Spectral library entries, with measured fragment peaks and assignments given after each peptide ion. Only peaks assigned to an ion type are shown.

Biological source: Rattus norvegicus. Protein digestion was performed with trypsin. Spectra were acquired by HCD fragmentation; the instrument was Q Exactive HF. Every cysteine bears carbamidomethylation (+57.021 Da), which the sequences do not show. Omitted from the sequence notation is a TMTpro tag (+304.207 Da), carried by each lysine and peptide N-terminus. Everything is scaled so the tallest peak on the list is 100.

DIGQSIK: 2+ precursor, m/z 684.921
	mass=158.092 | ab=6 | annotation=internal-GQ-CO
	mass=171.113 | ab=3 | annotation=internal-IG
	mass=186.087 | ab=4 | annotation=internal-GQ
	mass=198.087 | ab=3 | annotation=internal-QS-H2O
	mass=201.123 | ab=2 | annotation=internal-SI
	mass=216.098 | ab=4 | annotation=internal-QS
	mass=255.108 | ab=4 | annotation=internal-GQS-H2O
	mass=273.118 | ab=3 | annotation=internal-GQS
	mass=299.171 | ab=4 | annotation=internal-IGQ
	mass=305.214 | ab=34 | annotation=intact tag
	mass=392.246 | ab=4 | annotation=a1
	mass=420.241 | ab=100 | annotation=b1
	mass=451.319 | ab=71 | annotation=y1
	mass=505.330 | ab=12 | annotation=a2
	mass=533.325 | ab=20 | annotation=b2
	mass=562.349 | ab=4 | annotation=a3
	mass=564.403 | ab=15 | annotation=y2
	mass=590.347 | ab=17 | annotation=b3
	mass=651.436 | ab=19 | annotation=y3
	mass=690.410 | ab=9 | annotation=a4
	mass=718.405 | ab=26 | annotation=b4
	mass=762.463 | ab=3 | annotation=y4-NH3
	mass=777.442 | ab=6 | annotation=a5
	mass=779.494 | ab=5 | annotation=y4
	mass=787.427 | ab=11 | annotation=b5-H2O
	mass=805.437 | ab=27 | annotation=b5
	mass=836.516 | ab=18 | annotation=y5
	mass=900.503 | ab=8 | annotation=b6-H2O
	mass=918.521 | ab=9 | annotation=b6
Match confidence: 0.99